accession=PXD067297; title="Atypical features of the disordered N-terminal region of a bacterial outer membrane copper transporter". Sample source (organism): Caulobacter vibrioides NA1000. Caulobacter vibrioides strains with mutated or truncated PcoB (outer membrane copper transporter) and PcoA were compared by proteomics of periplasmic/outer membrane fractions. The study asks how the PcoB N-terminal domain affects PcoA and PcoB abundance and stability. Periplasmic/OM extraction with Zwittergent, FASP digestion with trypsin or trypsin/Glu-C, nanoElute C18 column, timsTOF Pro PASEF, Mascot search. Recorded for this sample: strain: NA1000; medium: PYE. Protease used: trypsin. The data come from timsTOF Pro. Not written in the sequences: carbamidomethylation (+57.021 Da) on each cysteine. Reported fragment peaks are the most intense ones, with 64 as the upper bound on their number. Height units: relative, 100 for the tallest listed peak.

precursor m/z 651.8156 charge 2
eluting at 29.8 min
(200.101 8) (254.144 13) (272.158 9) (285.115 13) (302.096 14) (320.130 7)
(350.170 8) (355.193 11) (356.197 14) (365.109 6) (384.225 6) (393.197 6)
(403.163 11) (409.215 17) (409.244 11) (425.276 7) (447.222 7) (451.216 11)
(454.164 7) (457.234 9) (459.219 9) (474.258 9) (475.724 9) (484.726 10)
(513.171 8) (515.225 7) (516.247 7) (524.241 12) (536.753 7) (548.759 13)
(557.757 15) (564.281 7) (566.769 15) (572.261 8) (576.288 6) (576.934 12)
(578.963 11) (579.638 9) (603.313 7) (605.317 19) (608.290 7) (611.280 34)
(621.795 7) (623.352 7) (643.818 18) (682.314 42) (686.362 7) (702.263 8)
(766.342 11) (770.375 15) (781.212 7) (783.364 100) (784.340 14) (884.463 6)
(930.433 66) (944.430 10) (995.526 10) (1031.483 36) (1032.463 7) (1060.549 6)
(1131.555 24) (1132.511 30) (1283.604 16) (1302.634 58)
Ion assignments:
y7	783.36
y8	930.43
p	1302.63
y6	682.31
y9	1031.48
y5	611.28
y10	1132.51
y3	409.22
y10 2+	566.77
y10-H2O 2+	557.76
y4	524.24
internal TTFT	451.22
b4-H2O	355.19
y7-NH3	766.34
b3	272.16
internal TTF	350.17
y9 2+	516.25
b6-H2O	603.31
Peptide candidates:
1) AVTTFTASDFSR [99%]
Molecular formula: C57H87N15O20; Calculated mass: 1301.6252 Da; Precursor error: -6.5 ppm; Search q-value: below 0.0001; Protein match: Aminotransferase domain protein (CCNA_02496, A0A0H3CAN4); Taxon: Caulobacter vibrioides; Precursor neutral mass: 1301.617 Da; Termini: one end was not made by the enzyme